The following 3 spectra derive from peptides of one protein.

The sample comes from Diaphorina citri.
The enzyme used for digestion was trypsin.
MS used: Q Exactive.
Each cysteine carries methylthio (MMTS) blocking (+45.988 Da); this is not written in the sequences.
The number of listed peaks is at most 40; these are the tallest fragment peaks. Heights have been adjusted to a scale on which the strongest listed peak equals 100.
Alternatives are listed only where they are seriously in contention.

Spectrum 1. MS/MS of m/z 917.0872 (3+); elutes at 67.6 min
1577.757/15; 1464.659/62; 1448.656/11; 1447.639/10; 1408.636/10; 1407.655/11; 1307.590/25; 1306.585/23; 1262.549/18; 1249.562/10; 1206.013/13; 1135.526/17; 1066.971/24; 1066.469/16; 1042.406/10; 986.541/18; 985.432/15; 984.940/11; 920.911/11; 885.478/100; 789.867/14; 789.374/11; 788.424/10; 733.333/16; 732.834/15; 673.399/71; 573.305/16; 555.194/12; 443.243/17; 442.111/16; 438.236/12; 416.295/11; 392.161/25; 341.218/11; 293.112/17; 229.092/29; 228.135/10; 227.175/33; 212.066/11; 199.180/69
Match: LLNNYYECLIGTGNCTPDGAELKR (confidence 0.99)
Peak annotations:
ion	m/z
y8	885.478
y6	673.399
a2	199.180
y14	1464.659
b2	227.175
int. NN	229.092
y12 13C	1307.590
y19++ 13C	1066.971
y12	1306.585
y9	986.541
y8++	443.243
int. YE	293.112
y10	1135.526
y14++ 13C	733.333
y19++	1066.469
int. YEC	442.111
y15	1577.757
y14++	732.834
int. YECL	555.194
b4-NH3	438.236
y18++	984.940
y3	416.295
y15++	789.374
y13	1407.655
b3	341.218
y14-NH3	1447.639
int. LN	228.135
b8-NH3	1042.406
y7	788.424
y11	1249.562

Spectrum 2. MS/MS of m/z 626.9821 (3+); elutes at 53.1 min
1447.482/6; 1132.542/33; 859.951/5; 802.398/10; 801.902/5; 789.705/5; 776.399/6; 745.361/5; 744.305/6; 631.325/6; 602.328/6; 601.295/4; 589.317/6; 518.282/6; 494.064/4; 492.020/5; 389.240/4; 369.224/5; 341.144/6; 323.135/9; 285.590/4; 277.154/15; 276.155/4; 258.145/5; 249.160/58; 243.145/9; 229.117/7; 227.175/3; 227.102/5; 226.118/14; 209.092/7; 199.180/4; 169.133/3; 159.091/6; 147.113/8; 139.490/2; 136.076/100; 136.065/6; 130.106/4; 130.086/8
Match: YLIDNKPEMWAELEK (confidence 0.99)
Peak annotations:
ion	m/z
Y immonium	136.076
a2	249.160
y9	1132.542
b2	277.154
b13++	802.398
int. NK	243.145
y1	147.113
y1-NH3	130.086
int. ID	229.117
int. PE-H2O	209.092
W immonium	159.091
int. PEMWAE	744.305
y4	518.282
y5	589.317
y13++	801.902
y2-H2O	258.145
int. PE	227.102
y12++	745.361
y2	276.155
int. LI-CO	199.180
b5-H2O	601.295
y3	389.240
int. LI	227.175

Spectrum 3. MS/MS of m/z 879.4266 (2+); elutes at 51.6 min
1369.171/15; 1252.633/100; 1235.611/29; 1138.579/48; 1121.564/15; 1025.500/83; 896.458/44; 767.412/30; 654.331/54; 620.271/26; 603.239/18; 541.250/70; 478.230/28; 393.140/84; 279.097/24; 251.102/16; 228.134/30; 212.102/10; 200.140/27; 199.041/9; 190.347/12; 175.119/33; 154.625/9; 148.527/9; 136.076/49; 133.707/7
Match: YDNINLEEIIHNDR (confidence 0.99)
Peak annotations:
ion	m/z
y10	1252.633
b3	393.140
y8	1025.500
y4	541.250
y5	654.331
Y immonium	136.076
y9	1138.579
y7	896.458
y1	175.119
int. NI	228.134
y6	767.412
y10-NH3	1235.611
int. NI-CO	200.140
b5	620.271
b2	279.097
b5-NH3	603.239
a2	251.102
y9-NH3	1121.564

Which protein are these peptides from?
Chemosensory protein 4 (CSP4, A0A7T3R153).

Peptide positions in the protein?
YDNINLEEIIHNDR (52-65), LLNNYYECLIGTGNCTPDGAELKR (66-89), YLIDNKPEMWAELEK (116-130).

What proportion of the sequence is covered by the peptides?
Residues covered: 53; residues in the protein: 153; coverage: 35%.